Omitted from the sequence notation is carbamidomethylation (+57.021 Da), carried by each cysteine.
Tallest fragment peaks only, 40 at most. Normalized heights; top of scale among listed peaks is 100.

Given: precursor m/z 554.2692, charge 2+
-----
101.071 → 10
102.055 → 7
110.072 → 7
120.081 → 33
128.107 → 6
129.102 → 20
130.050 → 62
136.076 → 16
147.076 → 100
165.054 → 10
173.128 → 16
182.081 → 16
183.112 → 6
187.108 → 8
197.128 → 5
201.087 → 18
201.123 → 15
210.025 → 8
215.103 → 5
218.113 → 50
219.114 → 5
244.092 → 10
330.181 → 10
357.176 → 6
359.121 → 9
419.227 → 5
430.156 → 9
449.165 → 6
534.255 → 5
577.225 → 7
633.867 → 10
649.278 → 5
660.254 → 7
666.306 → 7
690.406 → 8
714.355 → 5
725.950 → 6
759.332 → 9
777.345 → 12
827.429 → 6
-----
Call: VTFADDQIAQ (secure, 99%)
Modified residues: none
Formula: C48H74N12O18
Mass error: -0.5 ppm
Explained intensity: 71%
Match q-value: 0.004
Protein match: TAR DNA-binding protein 43 (TARDBP, Q13148)
Organism: Homo sapiens
Observed mass: 1106.524 Da
Stretches of unproven order: V1-T2, F3-A4
Fragment assignments: y1 at 147.076 | y2 at 218.113 | b2 at 201.123 | b4 at 419.227 | b5 at 534.255 | b6 at 649.278 | b7 at 777.345 | y1-NH3 at 130.050 | y2-NH3 at 201.087 | b2-H2O at 183.112 | b3-H2O at 330.181 | b7-H2O at 759.332 | a2 at 173.128 | internal-FA at 219.114 | internal-DQ at 244.092 | internal-DQI at 357.176 | internal-DDQ at 359.121 | internal-ADDQ at 430.156 | internal-FADD at 449.165 | immonium Q at 101.071 | immonium F at 120.081

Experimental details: Origin (species): Homo sapiens. Sample conditions: material: prefrontal cortex, sarkosyl-insoluble filament extract; clinical group: FTLD-TDP type C; extract: sarkosyl-insoluble, chymotrypsin digest; fraction: 1. Enzyme used for proteolysis: chymotrypsin. For these measurements the instrument was Q Exactive Plus and fragmentation was done by HCD.